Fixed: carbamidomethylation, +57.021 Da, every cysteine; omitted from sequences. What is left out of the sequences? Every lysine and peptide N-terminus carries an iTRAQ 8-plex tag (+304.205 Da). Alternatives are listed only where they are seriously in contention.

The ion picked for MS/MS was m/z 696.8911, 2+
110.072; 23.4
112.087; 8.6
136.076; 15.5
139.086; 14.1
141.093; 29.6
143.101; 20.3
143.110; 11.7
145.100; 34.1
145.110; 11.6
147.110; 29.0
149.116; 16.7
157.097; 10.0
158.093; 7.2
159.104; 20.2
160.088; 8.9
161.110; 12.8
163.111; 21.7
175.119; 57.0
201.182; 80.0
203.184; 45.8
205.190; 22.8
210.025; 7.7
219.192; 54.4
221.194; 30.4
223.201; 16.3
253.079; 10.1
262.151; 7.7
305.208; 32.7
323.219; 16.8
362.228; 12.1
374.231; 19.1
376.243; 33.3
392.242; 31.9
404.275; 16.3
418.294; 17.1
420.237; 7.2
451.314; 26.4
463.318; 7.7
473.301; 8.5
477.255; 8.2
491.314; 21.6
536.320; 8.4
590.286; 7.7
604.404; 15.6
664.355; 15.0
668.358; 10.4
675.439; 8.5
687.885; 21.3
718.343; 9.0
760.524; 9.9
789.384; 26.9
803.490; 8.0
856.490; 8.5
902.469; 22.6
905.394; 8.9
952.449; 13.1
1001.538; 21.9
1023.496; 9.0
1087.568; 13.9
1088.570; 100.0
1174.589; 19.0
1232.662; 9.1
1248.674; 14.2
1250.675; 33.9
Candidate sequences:
1) SVIAQASQER: near certain, 99%
Mods: only the fixed ones
Elemental formula: C51[13C]7H101N18[15N]O20
Mass error: +0.1 ppm
Intensity explained: 22%
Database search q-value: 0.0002
Source protein: Putative unhealthy ribosome biogenesis protein 2-like (C7M84_017379, A0A423SKH3)
Residues: 1287-1296
Ion assignments:
110.072; 23.4 (?)
112.087; 8.6 (imm. R-NH3)
136.076; 15.5 (?)
139.086; 14.1 (?)
141.093; 29.6 (?)
143.101; 20.3 (?)
143.110; 11.7 (?)
145.100; 34.1 (?)
145.110; 11.6 (?)
147.110; 29.0 (?)
149.116; 16.7 (?)
157.097; 10.0 (?)
158.093; 7.2 (y1-NH3)
159.104; 20.2 (?)
160.088; 8.9 (?)
161.110; 12.8 (?)
163.111; 21.7 (?)
175.119; 57.0 (y1)
201.182; 80.0 (?)
203.184; 45.8 (?)
205.190; 22.8 (?)
210.025; 7.7 (?)
219.192; 54.4 (?)
221.194; 30.4 (?)
223.201; 16.3 (?)
253.079; 10.1 (?)
262.151; 7.7 (?)
305.208; 32.7 (?)
323.219; 16.8 (?)
362.228; 12.1 (?)
374.231; 19.1 (?)
376.243; 33.3 (?)
392.242; 31.9 (b1)
404.275; 16.3 (?)
418.294; 17.1 (?)
420.237; 7.2 (?)
451.314; 26.4 (?)
463.318; 7.7 (a2)
473.301; 8.5 (b2-H2O)
477.255; 8.2 (?)
491.314; 21.6 (b2)
536.320; 8.4 (?)
590.286; 7.7 (y5)
604.404; 15.6 (b3)
664.355; 15.0 (?)
668.358; 10.4 (?)
675.439; 8.5 (b4)
687.885; 21.3 (parent-H2O++)
718.343; 9.0 (y6)
760.524; 9.9 (?)
789.384; 26.9 (y7)
803.490; 8.0 (b5)
856.490; 8.5 (?)
902.469; 22.6 (y8)
905.394; 8.9 (?)
952.449; 13.1 (?)
1001.538; 21.9 (y9)
1023.496; 9.0 (?)
1087.568; 13.9 (?)
1088.570; 100.0 (?)
1174.589; 19.0 (?)
1232.662; 9.1 (?)
1248.674; 14.2 (?)
1250.675; 33.9 (?)

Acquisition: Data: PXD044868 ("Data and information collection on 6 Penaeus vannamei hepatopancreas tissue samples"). The analysed material came from Penaeus vannamei. Conditions of this sample: material: hepatopancreas; treatment: white spot syndrome virus infection; time: 12 h post infection. Digestion protease: trypsin. Recorded on Q Exactive HF.